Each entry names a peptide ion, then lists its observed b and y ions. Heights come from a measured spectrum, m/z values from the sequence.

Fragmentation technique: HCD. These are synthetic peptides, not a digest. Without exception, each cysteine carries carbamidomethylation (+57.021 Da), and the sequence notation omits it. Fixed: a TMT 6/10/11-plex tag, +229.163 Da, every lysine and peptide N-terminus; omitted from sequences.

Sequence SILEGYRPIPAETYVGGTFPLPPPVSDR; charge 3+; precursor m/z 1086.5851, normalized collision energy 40
175.1190 82 y1
317.2022 42 b1
335.6796 19 y6++
377.1779 10 y3
384.2060 16 y7++
430.2863 29 b2
524.8030 9 b7++
543.3704 19 b3
573.2991 28 y5
629.8715 7 b9++
670.3519 41 y6
672.4130 29 b4
729.4344 24 b5
767.4046 100 y7
778.4377 27 b12++
828.9615 45 b13++
880.4887 15 y8
892.4977 11 b6
910.4932 28 b14++
960.0274 29 b15++
977.5414 71 y9
988.5381 23 b16++
1017.0489 33 b17++
1067.5728 20 b18++
1124.6099 18 y10
1141.1069 10 b19++
1225.6576 10 y11
1282.6790 13 y12
1293.6711 10 y24++
1339.7004 27 y13
1414.7345 10 y26++
1438.7689 8 y14

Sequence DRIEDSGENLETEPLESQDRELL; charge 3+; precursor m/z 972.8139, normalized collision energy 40
132.1019 4 y1
245.1860 3 y2
251.1528 15 b2++
307.6948 1 b3++
345.1971 37 b1
372.2161 19 b4++
429.7296 76 b5++
430.7273 7 y7++
473.2456 8 b6++
501.2982 10 b2
501.7563 12 b7++
530.3297 51 y4
566.2776 55 b8++
600.3170 3 y10++
614.3823 1 b3
623.2991 100 b9++
645.3566 5 y5
679.8411 17 b10++
743.4249 7 b4
744.3624 14 b11++
773.4152 6 y6
794.8862 2 b12++
858.4518 23 b5
860.4472 28 y7
945.4839 2 b6
986.4789 4 y17++
989.4898 13 y8
1002.5054 4 b7
1102.5739 8 y9
1131.5480 9 b8
1199.6266 29 y10
1245.5908 14 b9
1328.6692 4 y11
1358.6749 1 b10
1429.7169 6 y12
1487.7175 2 b11
1558.7595 2 y13

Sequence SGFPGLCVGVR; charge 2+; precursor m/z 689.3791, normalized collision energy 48
175.1190 100 y1
274.1874 8 y2
317.2022 45 b1
331.2088 18 y3
374.2237 78 b2
430.2773 14 y4
521.2921 84 b3
590.3079 6 y5
618.3448 4 b4
675.3663 59 b5
703.3920 3 y6
788.4504 17 b6
857.4662 22 y8
948.4811 6 b7
1004.5346 2 y9
1061.5560 2 y10

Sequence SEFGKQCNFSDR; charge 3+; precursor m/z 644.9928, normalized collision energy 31
175.1190 70 y1
290.1459 2 y2
317.2022 5 b1
377.1779 2 y3
446.2448 12 b2
504.2999 12 b5++
524.2463 3 y4
568.3292 14 b6++
593.3132 5 b3
638.2892 2 y5
642.3218 2 y8++
648.3445 9 b7++
650.3347 4 b4
670.8326 6 y9++
705.3660 19 b8++
744.3668 16 y10++
778.9002 12 b9++
798.3199 4 y6
808.8881 9 y11++
822.4163 8 b10++
879.9297 100 b11++
926.3785 3 y7